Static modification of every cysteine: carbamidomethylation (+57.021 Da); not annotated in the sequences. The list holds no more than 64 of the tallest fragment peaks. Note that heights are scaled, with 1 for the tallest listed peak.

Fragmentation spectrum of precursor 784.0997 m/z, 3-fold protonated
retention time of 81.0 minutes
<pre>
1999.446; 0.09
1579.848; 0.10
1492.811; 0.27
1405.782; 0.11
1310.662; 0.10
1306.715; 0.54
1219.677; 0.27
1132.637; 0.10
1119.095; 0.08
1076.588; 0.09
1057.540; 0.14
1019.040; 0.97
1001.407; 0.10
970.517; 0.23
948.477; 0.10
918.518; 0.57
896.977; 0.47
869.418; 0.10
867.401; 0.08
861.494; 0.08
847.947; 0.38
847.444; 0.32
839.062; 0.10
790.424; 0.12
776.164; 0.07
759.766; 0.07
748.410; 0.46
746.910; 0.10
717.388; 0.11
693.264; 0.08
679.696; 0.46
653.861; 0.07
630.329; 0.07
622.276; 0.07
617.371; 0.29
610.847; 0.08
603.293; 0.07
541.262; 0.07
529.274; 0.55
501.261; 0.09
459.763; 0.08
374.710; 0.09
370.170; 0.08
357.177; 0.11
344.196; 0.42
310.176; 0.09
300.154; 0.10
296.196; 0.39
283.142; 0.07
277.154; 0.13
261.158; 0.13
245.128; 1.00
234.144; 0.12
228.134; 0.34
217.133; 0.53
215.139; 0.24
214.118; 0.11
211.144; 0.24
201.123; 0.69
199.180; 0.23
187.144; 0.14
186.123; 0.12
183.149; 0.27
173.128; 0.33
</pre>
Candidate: ISLPFVNSSVSSLTGLMSNIRK
How sure: high, 99%
Calculated monoisotopic mass: 2349.2726 Da
Error: +2.0 ppm
Matched intensity: 78%
Backbone bonds with an ion: 16 of 21
Organism: Bos taurus
Residues whose order the peaks leave open: L13-T14, S18-K22
Ion assignments: 173.13 a2; 183.15 internal-LP-28; 186.12 internal-VN-28; 187.14 internal-LT-28; 201.12 b2; 211.14 internal-LP; 214.12 internal-VN; 215.14 internal-LT; 217.13 internal-PF-28; 228.13 internal-NI; 245.13 internal-PF; 296.20 b3-18; 344.20 internal-PFV; 374.71 y6^2; 459.76 y8^2; 617.37 y5; 653.86 y12^2; 679.70 y19^3; 717.39 y20^3; 746.91 y14^2; 748.41 y6; 790.42 y15^2; 847.44 y16^2; 847.95 y16^2 13C; 861.49 y7; 896.98 y17^2; 918.52 y8; 970.52 y18^2; 1019.04 y19^2; 1119.10 y21^2; 1132.64 y10; 1219.68 y11; 1306.72 y12; 1405.78 y13; 1492.81 y14; 1579.85 y15

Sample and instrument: Protein cleavage by trypsin. These spectra were measured on Q Exactive HF.